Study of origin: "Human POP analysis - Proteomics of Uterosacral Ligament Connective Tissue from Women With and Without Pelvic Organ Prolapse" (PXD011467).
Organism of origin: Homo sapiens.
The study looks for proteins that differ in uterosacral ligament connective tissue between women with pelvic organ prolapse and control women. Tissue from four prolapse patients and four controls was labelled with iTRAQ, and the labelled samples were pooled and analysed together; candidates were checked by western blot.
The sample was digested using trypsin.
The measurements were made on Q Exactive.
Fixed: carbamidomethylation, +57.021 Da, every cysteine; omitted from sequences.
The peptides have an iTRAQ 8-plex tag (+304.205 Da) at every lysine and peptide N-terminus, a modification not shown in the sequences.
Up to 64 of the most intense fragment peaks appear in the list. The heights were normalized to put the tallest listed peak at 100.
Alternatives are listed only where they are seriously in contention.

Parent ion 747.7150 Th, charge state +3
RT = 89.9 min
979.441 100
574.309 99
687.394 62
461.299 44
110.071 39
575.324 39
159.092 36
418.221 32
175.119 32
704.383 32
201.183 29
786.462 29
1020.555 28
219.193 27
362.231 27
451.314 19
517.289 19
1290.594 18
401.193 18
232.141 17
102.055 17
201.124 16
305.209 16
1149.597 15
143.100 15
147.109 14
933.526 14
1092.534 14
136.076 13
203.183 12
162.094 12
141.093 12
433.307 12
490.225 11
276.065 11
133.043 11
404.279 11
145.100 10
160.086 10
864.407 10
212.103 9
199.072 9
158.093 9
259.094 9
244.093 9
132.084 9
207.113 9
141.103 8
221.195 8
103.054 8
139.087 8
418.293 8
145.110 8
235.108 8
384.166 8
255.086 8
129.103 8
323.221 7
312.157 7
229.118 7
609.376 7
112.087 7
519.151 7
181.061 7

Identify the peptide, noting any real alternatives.
GVNECDIESFVLGVWGR [very strong]

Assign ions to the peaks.
  102.06 E immonium
  112.09 R-NH3 immonium
  133.04 C(cam) immonium
  158.09 y1-NH3
  159.09 W immonium
  175.12 y1
  201.12 int. DI-CO
  207.11 int. SF-CO
  229.12 int. DI
  232.14 y2
  235.11 int. SF
  244.09 int. NE
  276.07 int. CD
  305.21 intact tag
  362.23 b1
  401.19 y3-NH3
  418.22 y3
  433.31 a2
  461.30 b2
  517.29 y4
  519.15 int. NECD
  574.31 y5
  687.39 y6
  704.38 b4
  786.46 y7
  864.41 b5
  933.53 y8
  979.44 b6
  1020.56 y9
  1092.53 b7
  1149.60 y10
  1290.59 b9-H2O

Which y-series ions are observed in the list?
y1, y2, y3, y4, y5, y6, y7, y8, y9 and y10.

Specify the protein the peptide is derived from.
Tubulointerstitial nephritis antigen-like (TINAGL1, Q9GZM7), residues 442 to 458.

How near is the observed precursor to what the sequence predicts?
Theory gives m/z 747.7140; the error is then +1.3 ppm.

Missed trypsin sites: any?
Zero missed sites.